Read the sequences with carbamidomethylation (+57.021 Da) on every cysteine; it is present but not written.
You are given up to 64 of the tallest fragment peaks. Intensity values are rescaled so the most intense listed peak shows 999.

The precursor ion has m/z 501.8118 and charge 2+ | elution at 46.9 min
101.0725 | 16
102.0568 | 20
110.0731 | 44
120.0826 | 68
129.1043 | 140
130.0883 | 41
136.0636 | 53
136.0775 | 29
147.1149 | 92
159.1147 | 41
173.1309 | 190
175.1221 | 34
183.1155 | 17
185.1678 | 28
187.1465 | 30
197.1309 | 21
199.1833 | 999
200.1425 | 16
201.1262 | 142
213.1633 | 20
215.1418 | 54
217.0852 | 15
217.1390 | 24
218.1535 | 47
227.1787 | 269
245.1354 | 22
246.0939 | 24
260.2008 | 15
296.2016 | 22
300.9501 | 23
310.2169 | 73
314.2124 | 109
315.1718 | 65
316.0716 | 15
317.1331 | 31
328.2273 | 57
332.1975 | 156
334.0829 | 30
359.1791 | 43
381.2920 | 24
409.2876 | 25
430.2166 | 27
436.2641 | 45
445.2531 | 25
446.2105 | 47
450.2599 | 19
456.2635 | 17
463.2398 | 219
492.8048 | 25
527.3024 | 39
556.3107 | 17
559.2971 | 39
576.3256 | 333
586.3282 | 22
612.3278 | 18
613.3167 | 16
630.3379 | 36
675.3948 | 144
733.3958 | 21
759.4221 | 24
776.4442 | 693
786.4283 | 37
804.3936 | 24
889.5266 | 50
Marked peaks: 147.11: y1, 218.15: y2, 332.20: y3, 463.24: y4, 576.33: y5, 675.39: y6, 776.44: y7, 889.53: y8, 227.18: b2, 328.23: b3, 129.10: y1-H2O, 130.09: y1-NH3, 200.14: y2-H2O, 201.13: y2-NH3, 315.17: y3-NH3, 446.21: y4-NH3, 559.30: y5-NH3, 759.42: y7-NH3, 436.26: y8-H2O²⁺, 310.22: b3-H2O, 409.29: b4-H2O, 199.18: a2, 492.80: precursor-H2O²⁺, 185.17: internal VI-CO, 187.15: internal IT-CO, 197.13: internal IT-H2O, 213.16: internal VI, 215.14: internal IT, 217.14: internal IM-CO, 245.14: internal IM, 246.09: internal MN, 296.20: internal ITV-H2O, 314.21: internal ITV, 317.13: internal MNA, 359.18: internal IMN, 430.22: internal IMNA, 445.25: internal TVIM
Peptide: LITVIMNAK [0.99]
Modifications: none
Elemental formula: C45H83N11O12S
Intensity explained: 82%
Bonds covered: 8 of 8
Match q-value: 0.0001
Precursor neutral mass: 1001.609 Da
Order not fixed by the main ion series: none

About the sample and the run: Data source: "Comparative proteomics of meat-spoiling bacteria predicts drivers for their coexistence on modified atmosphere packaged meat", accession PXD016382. The proteins had been digested by trypsin. Spectra were acquired by HCD fragmentation; the instrument was Q Exactive HF-X.